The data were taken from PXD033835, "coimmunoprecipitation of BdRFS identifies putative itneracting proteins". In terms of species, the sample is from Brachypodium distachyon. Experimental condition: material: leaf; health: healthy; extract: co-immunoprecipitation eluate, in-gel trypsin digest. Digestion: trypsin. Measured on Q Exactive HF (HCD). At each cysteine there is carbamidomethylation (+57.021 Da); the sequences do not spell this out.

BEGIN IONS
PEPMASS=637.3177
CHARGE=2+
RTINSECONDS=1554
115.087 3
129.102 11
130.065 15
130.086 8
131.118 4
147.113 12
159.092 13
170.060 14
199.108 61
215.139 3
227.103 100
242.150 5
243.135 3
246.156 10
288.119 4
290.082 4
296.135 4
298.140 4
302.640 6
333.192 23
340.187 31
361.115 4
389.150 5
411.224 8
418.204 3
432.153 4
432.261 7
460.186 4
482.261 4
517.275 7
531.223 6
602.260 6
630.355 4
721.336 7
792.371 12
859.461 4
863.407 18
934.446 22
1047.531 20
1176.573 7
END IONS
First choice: PELAAACEVWK - confident, 99%
Calculated mass: 1272.6173 Da | Measured neutral mass: 1272.621 Da
Marked peaks: y1 = 147.113, y2 = 333.192, y3 = 432.261, y5 = 721.336, y6 = 792.371, y7 = 863.407, y8 = 934.446, y9 = 1047.531, y10 = 1176.573, b2 = 227.103, b3 = 340.187, b4 = 411.224, b5 = 482.261, y1-H2O = 129.102, y1-NH3 = 130.086, a2 = 199.108, int(EL-CO) = 215.139, int(EL) = 243.135, int(CE) = 290.082, int(ACE) = 361.115, int(CEV) = 389.150, int(AACE) = 432.153, int(ACEV) = 460.186, immonium W = 159.092